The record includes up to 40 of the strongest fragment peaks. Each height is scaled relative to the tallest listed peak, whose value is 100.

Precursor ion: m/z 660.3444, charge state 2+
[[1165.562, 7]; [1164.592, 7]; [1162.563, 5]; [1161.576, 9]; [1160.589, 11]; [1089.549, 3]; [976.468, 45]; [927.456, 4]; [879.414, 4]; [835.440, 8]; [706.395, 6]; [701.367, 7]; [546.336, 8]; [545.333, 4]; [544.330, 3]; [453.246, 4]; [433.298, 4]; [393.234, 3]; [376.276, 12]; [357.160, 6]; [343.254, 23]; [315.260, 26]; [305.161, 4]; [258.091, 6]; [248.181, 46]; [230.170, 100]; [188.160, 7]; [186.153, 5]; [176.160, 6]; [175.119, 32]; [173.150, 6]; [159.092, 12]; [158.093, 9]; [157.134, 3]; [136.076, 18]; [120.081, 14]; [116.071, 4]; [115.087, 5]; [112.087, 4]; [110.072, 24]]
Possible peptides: {"[TMT6plex]-YLAEEYFR": "99%"}
Modifications: a TMT 6/10/11-plex tag on the N-terminus
Precursor error: -1.4 ppm
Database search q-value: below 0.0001
Assigned peaks: 112.087 imm R-NH3, 120.081 imm F, 136.076 imm Y, 158.093 y_1-NH3, 175.119 y_1, 230.170 whole tag, 305.161 y_2-NH3, 393.234 b_1, 706.395 b_4, 835.440 b_5, 927.456 y_7

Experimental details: Organism of origin: Synechococcus elongatus PCC 7942 = FACHB-805. Sample details: strain: PCC 7942; method: TMT labelling, nanoLC-MS/MS Q Exactive HF-X, HCD DDA; mixed conditions: uninduced, 2 h induced, 4 h induced degron system (3 replicates each). The proteins were cleaved with trypsin.